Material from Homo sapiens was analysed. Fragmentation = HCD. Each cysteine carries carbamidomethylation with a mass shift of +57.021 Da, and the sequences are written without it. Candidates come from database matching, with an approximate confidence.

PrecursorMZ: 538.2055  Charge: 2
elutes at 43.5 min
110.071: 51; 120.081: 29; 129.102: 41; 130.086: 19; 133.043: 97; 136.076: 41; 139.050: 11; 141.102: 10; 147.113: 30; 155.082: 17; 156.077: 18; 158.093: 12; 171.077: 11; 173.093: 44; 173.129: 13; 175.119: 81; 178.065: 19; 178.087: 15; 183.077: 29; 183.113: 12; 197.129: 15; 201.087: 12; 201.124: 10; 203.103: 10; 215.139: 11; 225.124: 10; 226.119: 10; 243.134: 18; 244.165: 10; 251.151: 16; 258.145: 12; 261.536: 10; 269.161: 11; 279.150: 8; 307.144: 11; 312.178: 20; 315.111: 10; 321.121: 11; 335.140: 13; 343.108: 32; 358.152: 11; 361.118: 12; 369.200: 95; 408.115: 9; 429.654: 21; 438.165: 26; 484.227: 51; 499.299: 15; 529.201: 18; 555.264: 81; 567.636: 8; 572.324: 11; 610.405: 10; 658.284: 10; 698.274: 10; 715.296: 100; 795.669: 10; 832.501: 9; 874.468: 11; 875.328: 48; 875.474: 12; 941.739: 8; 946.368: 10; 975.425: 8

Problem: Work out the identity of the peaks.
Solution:
175.119	y1+
312.178	y2+
369.200	y3+
484.227	y4+
555.264	y5+
715.296	y6+
358.152	y6++
875.328	y7+
438.165	y7++
946.368	y8+
201.087	b2+
361.118	b3+
158.093	y1-NH3+
698.274	y6-NH3+
429.654	y7-NH3++
183.077	b2-H2O+
343.108	b3-H2O+
173.093	a2+
529.201	p-H2O++
110.071	imm H
133.043	imm C(cam)

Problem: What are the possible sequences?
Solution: {"EACCADGHR": "99%"}